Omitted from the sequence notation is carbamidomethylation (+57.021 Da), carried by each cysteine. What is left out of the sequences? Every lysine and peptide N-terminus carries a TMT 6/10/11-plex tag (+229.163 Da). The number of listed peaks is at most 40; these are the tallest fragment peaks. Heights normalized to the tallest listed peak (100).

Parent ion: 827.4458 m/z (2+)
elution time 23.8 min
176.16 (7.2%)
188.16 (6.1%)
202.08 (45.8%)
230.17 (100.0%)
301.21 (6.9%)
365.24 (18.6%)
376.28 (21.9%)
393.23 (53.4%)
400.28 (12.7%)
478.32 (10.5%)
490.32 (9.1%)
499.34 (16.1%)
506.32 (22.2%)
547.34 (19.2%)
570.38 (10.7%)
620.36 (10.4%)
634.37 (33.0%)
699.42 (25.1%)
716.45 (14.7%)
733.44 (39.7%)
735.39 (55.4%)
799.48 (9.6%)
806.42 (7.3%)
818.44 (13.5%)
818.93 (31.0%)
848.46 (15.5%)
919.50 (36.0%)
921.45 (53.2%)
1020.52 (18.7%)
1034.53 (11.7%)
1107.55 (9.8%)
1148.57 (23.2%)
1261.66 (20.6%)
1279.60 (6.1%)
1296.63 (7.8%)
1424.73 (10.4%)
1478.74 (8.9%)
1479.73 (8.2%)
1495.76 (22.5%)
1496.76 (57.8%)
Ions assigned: 376.28 -> y(1) +K, 490.32 -> y(2) +N, 547.34 -> y(3) +G, 634.37 -> y(4) +S, 733.44 -> y(5) +V, 848.46 -> y(6) +D, 919.50 -> y(7) +A, 1034.53 -> y(8) +D, 1148.57 -> y(9) +N, 1261.66 -> y(10) +I, 393.23 -> b(1) +Y, 506.32 -> b(2) +I, 620.36 -> b(3) +N, 735.39 -> b(4) +D, 806.42 -> b(5) +A, 921.45 -> b(6) +D, 1020.52 -> b(7) +V, 1107.55 -> b(8) +S, 365.24 -> a(1), 478.32 -> a(2), 818.44 -> precursor-H2O++, 818.93 -> precursor-NH3++, 230.17 -> intact tag
First choice: YINDADVSGNK
Confidence: 50%
Other possibilities: YLNDADVSGNK, probability 50%
Mass alone cannot separate the I and L versions.
Neutral mass: 1652.877 Da

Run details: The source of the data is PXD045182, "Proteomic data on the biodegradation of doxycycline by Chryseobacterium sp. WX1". Sampled organism(s): Chryseobacterium sp. P567. Sample conditions: strain: WX1; material: cells; time: 24 h; medium: doxycycline degradation medium. Proteolysis: trypsin. Fragment spectra were generated by HCD and measured on Orbitrap Exploris 480.